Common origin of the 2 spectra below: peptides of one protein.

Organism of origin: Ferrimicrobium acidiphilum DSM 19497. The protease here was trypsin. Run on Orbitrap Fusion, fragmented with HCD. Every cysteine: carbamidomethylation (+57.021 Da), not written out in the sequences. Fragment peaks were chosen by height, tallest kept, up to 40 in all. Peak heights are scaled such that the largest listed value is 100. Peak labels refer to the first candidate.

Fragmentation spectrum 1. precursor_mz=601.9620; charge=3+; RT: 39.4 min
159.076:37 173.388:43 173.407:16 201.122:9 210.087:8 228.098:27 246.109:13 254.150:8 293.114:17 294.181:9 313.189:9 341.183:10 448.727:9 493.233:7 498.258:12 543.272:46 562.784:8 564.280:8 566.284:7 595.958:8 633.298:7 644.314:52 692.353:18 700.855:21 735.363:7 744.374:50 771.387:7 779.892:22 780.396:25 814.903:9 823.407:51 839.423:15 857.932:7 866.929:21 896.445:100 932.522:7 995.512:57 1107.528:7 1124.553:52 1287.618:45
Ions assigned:
294.181  y2 +FK
692.353  y5 +NHF
839.423  y6 +F
896.445  y7 +G
448.727  y7++
995.512  y8 +V
498.258  y8++
1124.553  y9 +E
562.784  y9++
1287.618  y10 +Y
644.314  y10++
700.855  y11++ +L
744.374  y12++ +S
779.892  y13++ +A
823.407  y14++ +S
866.929  y15++ +S
159.076  b2 +AS
246.109  b3 +S
1107.528  y9-NH3
735.363  y12-H2O++
814.903  y14-NH3++
228.098  b3-H2O
595.958  prec-H2O+++
201.122  int. SL
293.114  int. YE
493.233  int. SLYE
780.396  y13++ isotope
Putative IDs:
1. ASSASLYEVGFNHFFK: 0.99

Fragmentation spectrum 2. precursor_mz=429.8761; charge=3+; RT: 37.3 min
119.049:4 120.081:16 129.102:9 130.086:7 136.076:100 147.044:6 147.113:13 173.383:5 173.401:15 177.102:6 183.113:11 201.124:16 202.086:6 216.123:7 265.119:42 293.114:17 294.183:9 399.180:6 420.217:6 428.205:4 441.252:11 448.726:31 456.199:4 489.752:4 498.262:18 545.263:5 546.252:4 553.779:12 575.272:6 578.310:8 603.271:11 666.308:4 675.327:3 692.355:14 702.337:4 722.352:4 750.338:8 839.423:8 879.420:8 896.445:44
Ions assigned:
147.113  y1 +K
294.183  y2 +F
441.252  y3 +F
578.310  y4 +H
692.355  y5 +N
839.423  y6 +F
420.217  y6++
896.445  y7 +G
448.726  y7++
498.262  y8++ +V
293.114  b2 +YE
129.102  y1-H2O
130.086  y1-NH3
675.327  y5-NH3
879.420  y7-NH3
489.752  y8-NH3++
553.779  y9-H2O++
265.119  a2
399.180  int. FNH
456.199  int. GFNH
546.252  int. FNHF
120.081  Imm-F
136.076  Imm-Y
Putative IDs:
1. YEVGFNHFFK: 0.99

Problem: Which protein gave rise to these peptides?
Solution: Pyruvate dehydrogenase E1 component (aceE, A0A0D8FY29).

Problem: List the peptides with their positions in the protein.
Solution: ASSASLYEVGFNHFFK (165-180), YEVGFNHFFK (171-180).

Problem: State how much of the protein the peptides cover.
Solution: 16 of 963 residues covered (2%).